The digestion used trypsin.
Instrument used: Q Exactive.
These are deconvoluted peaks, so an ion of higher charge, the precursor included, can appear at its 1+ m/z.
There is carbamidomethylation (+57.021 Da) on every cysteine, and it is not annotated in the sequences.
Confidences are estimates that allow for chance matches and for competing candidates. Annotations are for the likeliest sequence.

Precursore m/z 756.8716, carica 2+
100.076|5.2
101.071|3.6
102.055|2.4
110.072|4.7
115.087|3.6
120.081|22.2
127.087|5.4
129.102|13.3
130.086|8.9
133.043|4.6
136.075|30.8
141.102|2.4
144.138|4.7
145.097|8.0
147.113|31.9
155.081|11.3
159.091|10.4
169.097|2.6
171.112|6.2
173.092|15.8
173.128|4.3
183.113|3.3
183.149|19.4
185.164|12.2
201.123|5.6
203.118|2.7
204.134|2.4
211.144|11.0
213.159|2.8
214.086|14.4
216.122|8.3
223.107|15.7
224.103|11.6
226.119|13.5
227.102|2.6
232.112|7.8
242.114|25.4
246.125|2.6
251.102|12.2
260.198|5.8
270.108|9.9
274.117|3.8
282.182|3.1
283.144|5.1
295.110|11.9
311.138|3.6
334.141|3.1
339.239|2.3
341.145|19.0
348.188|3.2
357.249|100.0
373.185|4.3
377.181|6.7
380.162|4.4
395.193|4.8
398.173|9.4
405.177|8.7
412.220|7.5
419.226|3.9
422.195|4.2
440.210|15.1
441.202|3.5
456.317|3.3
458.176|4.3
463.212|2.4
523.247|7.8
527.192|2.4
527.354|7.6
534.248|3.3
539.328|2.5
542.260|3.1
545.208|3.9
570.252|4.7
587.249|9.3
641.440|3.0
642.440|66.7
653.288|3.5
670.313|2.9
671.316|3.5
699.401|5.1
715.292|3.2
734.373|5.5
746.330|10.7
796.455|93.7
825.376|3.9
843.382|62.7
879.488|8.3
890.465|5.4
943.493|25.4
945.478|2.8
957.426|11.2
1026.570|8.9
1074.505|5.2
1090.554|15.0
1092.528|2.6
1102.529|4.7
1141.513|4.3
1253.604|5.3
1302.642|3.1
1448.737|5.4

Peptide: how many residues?
14 residues in total.

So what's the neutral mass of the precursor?
1511.729 Da, from (m/z − 1.00728) × 2.

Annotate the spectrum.
147.113: y1, 260.198: y2, 357.249: y3, 456.317: y4, 527.354: y5, 699.401: y7, 796.455: y8, 943.493: y9, 1090.554: y10, 173.092: b2, 570.252: b5, 129.102: y1-H2O, 130.086: y1-NH3, 339.239: y3-H2O, 879.488: y9-CH4SO, 155.081: b2-H2O, 242.114: b3-H2O, 405.177: b4-H2O, 653.288: b6-CH4SO, 1302.642: b13-CH4SO, 145.097: a2, 542.260: a5, 171.112: internal-AV, 183.149: internal-PI-CO, 211.144: internal-PI, 223.107: internal-SY-CO, 251.102: internal-SY, 270.108: internal-PGD, 283.144: internal-YF-CO, 295.110: internal-FM[Oxidation], 311.138: internal-YF, 341.145: internal-PGDA, 380.162: internal-SYF-H2O, 398.173: internal-SYF, 440.210: internal-PGDAV, 458.176: internal-YFM[Oxidation], 545.208: internal-SYFM[Oxidation], 120.081: immonium F, 136.075: immonium Y

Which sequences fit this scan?
  ATSYFM[Oxidation]PGDAVPIK (99%)

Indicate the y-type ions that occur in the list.
y1, y2, y3, y4, y5, y7, y8, y9 and y10.

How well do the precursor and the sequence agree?
The m/z calculates to 756.8738, so the error is -2.9 ppm.

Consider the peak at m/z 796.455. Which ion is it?
Peak at m/z 796.455, assigned y8: the last 8 residues (PGDAVPIK), charge 1+.

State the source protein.
Nebulin isoform X1 (neb, A0AC58GGB3), residues 3952 to 3965.